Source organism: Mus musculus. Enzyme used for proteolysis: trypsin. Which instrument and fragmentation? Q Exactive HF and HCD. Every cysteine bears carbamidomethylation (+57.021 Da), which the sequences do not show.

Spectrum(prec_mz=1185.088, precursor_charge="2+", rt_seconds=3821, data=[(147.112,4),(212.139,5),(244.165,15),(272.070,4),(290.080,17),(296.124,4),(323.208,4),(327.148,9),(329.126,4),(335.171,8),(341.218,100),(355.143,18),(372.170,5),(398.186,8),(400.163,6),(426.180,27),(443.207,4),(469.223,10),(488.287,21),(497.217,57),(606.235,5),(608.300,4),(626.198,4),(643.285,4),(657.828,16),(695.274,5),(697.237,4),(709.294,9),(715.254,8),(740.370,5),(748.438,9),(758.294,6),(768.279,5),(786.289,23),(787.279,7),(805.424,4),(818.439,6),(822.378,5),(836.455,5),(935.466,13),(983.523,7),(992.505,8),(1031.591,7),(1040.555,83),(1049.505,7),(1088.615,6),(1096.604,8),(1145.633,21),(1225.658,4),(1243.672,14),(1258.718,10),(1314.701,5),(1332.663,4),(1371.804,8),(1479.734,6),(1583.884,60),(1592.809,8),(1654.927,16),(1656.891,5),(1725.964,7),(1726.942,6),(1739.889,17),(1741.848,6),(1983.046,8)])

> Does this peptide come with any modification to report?
No, none.

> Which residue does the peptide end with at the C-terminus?
K = lysine.

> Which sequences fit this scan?
ECPPCAAPDLLGGPSVFIFPPK
Est. probability: 99%

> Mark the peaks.
341.218 y3; 1040.555 y20²⁺; 1583.884 y15; 497.217 int. PPCAA; 426.180 int. PPCA; 786.289 b7; 1145.633 y11; 488.287 y4; 355.143 int. CPP; 290.080 b2; 1654.927 y16; 244.165 y2; 1258.718 y12; 748.438 y6; 715.254 b6; 1983.046 y19; 1371.804 y13; 1031.591 y9; 1725.964 y17; 758.294 a7; 1088.615 y10; 400.163 int. PCAA; 768.279 b7-H2O; 323.208 y3-H2O; 697.237 b6-H2O; 329.126 int. PCA; 272.070 b2-H2O; 147.112 y1

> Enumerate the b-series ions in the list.
b2, b6 and b7.